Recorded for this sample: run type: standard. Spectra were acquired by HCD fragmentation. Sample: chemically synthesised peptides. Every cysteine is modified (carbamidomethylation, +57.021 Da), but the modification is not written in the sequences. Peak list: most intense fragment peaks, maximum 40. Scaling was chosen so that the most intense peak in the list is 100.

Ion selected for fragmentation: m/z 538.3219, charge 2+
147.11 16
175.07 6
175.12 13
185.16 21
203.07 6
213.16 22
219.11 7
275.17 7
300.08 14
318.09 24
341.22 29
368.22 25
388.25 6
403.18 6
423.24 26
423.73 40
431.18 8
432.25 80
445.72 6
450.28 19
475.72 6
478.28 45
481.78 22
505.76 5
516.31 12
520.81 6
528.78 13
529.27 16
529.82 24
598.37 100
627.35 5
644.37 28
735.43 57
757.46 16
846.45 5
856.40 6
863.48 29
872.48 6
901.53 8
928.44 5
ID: LVQHPNIVR, 99%
Mods: none | Chemical formula: C48H82N16O12 | Theoretical neutral mass: 1074.6298 Da | Precursor error: -0.5 ppm | Cleavages seen: 5 of 8 | Neutral mass: 1074.629 Da | Order not shown by the fragments: P5-V8
Fragment matches:
147.11 16 unassigned
175.07 6 unassigned
175.12 13 y1
185.16 21 a2
203.07 6 unassigned
213.16 22 b2
219.11 7 unassigned
275.17 7 unassigned
300.08 14 unassigned
318.09 24 unassigned
341.22 29 b3
368.22 25 y6(2+)
388.25 6 unassigned
403.18 6 unassigned
423.24 26 unassigned
423.73 40 y7-17(2+)
431.18 8 unassigned
432.25 80 y7(2+)
445.72 6 unassigned
450.28 19 a4
475.72 6 unassigned
478.28 45 b4
481.78 22 y8(2+)
505.76 5 unassigned
516.31 12 unassigned
520.81 6 unassigned
528.78 13 unassigned
529.27 16 unassigned
529.82 24 unassigned
598.37 100 y5
627.35 5 unassigned
644.37 28 unassigned
735.43 57 y6
757.46 16 unassigned
846.45 5 y7-17
856.40 6 unassigned
863.48 29 y7
872.48 6 unassigned
901.53 8 b8
928.44 5 unassigned